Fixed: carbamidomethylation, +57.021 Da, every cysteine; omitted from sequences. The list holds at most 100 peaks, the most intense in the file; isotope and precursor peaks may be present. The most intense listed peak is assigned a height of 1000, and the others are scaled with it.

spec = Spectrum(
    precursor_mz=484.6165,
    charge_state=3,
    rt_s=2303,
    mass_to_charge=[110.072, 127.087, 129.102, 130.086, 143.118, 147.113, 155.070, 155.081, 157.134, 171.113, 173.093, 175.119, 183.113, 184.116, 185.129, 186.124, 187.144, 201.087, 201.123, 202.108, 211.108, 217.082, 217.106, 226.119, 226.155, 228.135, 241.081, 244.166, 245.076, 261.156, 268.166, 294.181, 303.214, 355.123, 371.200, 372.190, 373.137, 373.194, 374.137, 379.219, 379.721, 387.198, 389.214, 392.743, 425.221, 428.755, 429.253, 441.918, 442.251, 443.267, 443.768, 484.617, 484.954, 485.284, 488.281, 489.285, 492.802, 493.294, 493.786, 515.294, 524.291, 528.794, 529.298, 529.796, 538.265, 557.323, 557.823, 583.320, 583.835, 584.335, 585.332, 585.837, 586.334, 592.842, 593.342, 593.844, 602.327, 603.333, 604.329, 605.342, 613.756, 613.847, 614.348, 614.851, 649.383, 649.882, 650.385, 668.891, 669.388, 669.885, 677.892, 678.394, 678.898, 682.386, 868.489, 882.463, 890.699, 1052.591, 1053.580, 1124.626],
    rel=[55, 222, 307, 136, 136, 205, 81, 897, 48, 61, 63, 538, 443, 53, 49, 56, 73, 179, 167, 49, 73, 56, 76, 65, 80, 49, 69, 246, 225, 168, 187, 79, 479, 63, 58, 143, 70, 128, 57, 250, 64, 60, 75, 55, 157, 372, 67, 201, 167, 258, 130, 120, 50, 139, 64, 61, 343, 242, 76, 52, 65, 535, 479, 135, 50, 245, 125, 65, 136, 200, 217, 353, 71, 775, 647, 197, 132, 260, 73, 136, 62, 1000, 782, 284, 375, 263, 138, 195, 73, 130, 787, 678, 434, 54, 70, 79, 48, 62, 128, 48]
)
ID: PGIAEVTIRPDRK, probability 99%
Mods: none | Elemental formula: C63H110N20O19 | Precursor error: +1.4 ppm | Protein match: Guanine nucleotide-binding protein subunit beta-like protein 1 (GNB1L, Q9BYB4) | Residues: 254-266 | Organism: Homo sapiens | Measured neutral mass: 1450.828 Da
Peak assignments: 127.087 (a2); 129.102 (y1-H2O); 130.086 (y1-NH3); 147.113 (y1); 155.081 (b2); 268.166 (b3); 303.214 (y2); 392.743 (y6 2+); 443.267 (y7 2+); 443.768 (y7 2+ isotope); 484.617 (prec 3+); 484.954 (prec 3+ isotope); 492.802 (y8 2+); 515.294 (y4); 557.323 (y9 2+); 557.823 (y9 2+ isotope); 583.835 (y10-H2O 2+); 592.842 (y10 2+); 593.342 (y10 2+ isotope); 593.844 (y10 2+ 2nd isotope); 649.383 (y11 2+); 649.882 (y11 2+ isotope); 650.385 (y11 2+ 2nd isotope); 668.891 (y12-H2O 2+); 669.388 (y12-H2O 2+ isotope); 677.892 (y12 2+); 678.394 (y12 2+ isotope); 678.898 (y12 2+ 2nd isotope)

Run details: Organism(s): Homo sapiens. Peptides were fragmented with HCD.